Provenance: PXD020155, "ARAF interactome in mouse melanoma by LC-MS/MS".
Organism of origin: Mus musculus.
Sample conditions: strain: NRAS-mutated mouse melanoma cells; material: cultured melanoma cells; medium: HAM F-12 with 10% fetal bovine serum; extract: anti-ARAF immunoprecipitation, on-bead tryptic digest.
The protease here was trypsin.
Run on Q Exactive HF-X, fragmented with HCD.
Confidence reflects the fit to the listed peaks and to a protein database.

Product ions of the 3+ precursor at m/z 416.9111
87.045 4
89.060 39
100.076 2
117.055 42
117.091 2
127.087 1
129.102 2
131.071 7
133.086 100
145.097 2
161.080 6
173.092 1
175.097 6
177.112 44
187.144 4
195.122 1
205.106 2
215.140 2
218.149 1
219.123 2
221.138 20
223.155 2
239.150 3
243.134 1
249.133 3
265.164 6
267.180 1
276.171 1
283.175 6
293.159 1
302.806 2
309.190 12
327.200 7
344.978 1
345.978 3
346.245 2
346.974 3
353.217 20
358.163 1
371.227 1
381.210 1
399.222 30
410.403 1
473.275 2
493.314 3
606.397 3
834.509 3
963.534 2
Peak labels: y1-H2O at 129.102 | a2 at 145.097 | b2 at 173.092 | y2 at 218.149 | y3 at 346.245 | y8-H2O^2 at 473.275 | y4 at 493.314 | y5 at 606.397 | y7 at 834.509
Likeliest peptide: ATIEDILFKAK, good, 90%
Modifications: none
Elemental formula: C58H97N13O17
Error: -0.9 ppm
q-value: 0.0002
Protein match: General transcription factor IIH subunit 2 (Gtf2h2, Q9JIB4)
Organism: Mus musculus
Order taken from the database: A1-T2, I3-E4, D5-I6, A10-K11